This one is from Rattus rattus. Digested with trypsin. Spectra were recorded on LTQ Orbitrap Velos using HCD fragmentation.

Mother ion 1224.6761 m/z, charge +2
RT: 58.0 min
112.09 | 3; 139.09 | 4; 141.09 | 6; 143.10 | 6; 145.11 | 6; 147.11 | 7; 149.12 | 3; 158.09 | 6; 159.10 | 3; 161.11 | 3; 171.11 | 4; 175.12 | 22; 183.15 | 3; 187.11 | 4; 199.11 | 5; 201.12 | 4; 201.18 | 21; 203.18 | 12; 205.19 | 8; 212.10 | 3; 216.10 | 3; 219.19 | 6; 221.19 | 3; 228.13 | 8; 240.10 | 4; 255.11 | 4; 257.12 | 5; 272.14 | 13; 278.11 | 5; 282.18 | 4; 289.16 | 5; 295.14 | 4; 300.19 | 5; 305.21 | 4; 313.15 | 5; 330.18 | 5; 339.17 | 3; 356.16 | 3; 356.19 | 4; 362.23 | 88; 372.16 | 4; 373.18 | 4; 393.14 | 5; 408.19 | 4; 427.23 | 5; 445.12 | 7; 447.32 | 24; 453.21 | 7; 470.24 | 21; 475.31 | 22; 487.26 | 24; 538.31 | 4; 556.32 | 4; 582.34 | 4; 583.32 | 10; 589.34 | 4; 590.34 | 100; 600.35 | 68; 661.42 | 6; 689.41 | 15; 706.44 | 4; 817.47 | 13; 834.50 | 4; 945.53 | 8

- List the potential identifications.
  1) (+304.21)-GIDVQQVSLVINYDLPTNR: 99%

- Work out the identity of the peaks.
  Imm-R-NH3	112.09
y1-NH3	158.09
internal PT-CO	171.11
y1	175.12
internal VS	187.11
internal PT	199.11
internal SL	201.12
internal TN	216.10
internal VQ	228.13
internal QQ	257.12
y2-NH3	272.14
internal NY	278.11
internal VSL-H2O	282.18
y2	289.16
internal PTN-H2O	295.14
internal VSL	300.19
cleaved tag	305.21
internal PTN	313.15
internal VQQ	356.19
b1	362.23
y3-NH3	373.18
internal NYD	393.14
a2	447.32
y4-NH3	470.24
b2	475.31
y4	487.26
y5-H2O	582.34
y5-NH3	583.32
b3	590.34
y5	600.35
a4	661.42
b4	689.41
b5	817.47
b6	945.53

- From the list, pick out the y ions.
  y1, y2, y4 and y5.

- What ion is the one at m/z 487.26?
  m/z 487.26, ion y4, the last 4 residues (PTNR), charge 1+.

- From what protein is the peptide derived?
  Eukaryotic initiation factor 4A-II (Eif4a2, Q5RKI1, Rattus norvegicus), residues 336 to 354; the same sequence is also encoded elsewhere (other genes: 2).

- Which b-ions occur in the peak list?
  b1, b2, b3, b4, b5 and b6.